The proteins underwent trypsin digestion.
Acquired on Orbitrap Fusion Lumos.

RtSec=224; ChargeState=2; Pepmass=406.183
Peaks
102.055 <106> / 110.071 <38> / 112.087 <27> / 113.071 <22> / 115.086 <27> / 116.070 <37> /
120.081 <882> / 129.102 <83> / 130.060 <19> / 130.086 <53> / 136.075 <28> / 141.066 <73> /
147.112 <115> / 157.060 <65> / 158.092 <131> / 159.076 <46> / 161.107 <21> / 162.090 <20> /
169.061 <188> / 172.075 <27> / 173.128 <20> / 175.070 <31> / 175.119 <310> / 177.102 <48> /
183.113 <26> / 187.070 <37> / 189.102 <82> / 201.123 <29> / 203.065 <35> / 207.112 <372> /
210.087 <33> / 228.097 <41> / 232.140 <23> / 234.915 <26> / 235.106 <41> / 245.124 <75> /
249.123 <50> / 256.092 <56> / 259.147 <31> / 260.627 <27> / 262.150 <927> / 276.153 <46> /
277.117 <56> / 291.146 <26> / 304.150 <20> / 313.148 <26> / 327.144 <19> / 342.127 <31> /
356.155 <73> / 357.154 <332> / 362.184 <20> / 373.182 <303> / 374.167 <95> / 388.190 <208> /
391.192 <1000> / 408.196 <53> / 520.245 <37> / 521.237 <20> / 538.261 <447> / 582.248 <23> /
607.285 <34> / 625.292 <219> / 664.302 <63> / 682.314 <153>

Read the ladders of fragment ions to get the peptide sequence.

Precursor at m/z 406.183 and 2+, hence neutral mass 810.351 Da.

y series, read from the C-terminus, starting from water plus a proton (19.018):
y1 175.119: +156.101 = R
y2 262.150: +87.031 = S
y3 391.192: +129.042 = E
y4 538.261: +147.069 = F
y5 625.292: +87.031 = S
y6 682.314: +57.022 = G
Last y ion to MH+: 129.04 = E

The matched peptide is EGSFESR, calculated mass 810.351 Da.

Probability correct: 99%
Annotated peaks: 102.055 = a1; 112.087 = Imm-R-NH3; 120.081 = Imm-F; 158.092 = y1-NH3; 159.076 = a2; 169.061 = b2-H2O; 175.119 = y1; 187.070 = b2; 207.112 = SF-CO internal; 235.106 = SF internal; 245.124 = y2-NH3; 249.123 = FE-CO internal; 256.092 = b3-H2O; 260.627 = y4-H2O^2+; 262.150 = y2; 277.117 = FE internal; 313.148 = y5^2+; 373.182 = y3-H2O; 374.167 = y3-NH3; 391.192 = y3; 520.245 = y4-H2O; 521.237 = y4-NH3; 538.261 = y4; 607.285 = y5-H2O; 625.292 = y5; 664.302 = y6-H2O; 682.314 = y6